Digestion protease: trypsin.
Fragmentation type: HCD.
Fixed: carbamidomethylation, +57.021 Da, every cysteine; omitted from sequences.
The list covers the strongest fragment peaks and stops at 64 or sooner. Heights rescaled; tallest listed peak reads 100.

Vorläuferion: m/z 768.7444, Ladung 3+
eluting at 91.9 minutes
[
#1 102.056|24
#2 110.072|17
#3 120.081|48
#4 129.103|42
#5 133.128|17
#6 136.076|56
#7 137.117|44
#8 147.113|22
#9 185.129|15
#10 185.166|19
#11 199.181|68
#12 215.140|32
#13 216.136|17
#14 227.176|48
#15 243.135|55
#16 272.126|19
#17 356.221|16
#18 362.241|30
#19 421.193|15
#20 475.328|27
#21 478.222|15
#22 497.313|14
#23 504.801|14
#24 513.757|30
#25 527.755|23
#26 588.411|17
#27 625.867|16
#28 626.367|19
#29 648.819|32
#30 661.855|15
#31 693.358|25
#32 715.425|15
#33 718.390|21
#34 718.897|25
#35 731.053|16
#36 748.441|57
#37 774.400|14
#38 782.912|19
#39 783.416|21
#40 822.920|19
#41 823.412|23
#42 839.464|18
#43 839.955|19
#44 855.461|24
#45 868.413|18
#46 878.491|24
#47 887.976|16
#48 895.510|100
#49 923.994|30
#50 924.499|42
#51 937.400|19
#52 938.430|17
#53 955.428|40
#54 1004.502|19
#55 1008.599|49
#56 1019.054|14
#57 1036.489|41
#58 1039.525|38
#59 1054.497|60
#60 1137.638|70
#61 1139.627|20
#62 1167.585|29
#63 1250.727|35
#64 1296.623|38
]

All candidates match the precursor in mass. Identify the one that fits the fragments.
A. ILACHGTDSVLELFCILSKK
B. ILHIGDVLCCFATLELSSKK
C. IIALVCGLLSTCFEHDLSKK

(A)
Series b and y, matched ions: 23 for A, 5 for B and 5 for C.

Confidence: 0.99
Peak annotations: 895.51 y(7); 1137.64 y(9); 199.18 a(2); 1054.50 b(10); 748.44 y(6); 243.14 int. LE; 1008.60 y(8); 120.08 immonium F; 227.18 b(2); 924.50 y(16)(2+) 13C; 129.10 y(1)-18; 1036.49 b(10)-18; 955.43 b(9); 1039.53 y(18)(2+); 1296.62 b(12); 1250.73 y(10); 215.14 int. LE-28; 648.82 b(12)(2+); 362.24 y(3); 923.99 y(16)(2+); 1167.59 b(11); 475.33 y(4); 693.36 y(18)(3+); 102.06 immonium E; 878.49 y(7)-17; 855.46 y(15)(2+); 527.76 b(10)(2+); 147.11 y(1); 626.37 y(10)(2+) 13C; 868.41 b(8); 110.07 immonium H; 216.14 int. SK; 588.41 y(5); 356.22 int. LEL; 731.05 y(19)(3+); 625.87 y(10)(2+); 421.19 int. LFC; 185.13 int. LA; 478.22 b(9)(2+); 504.80 y(8)(2+)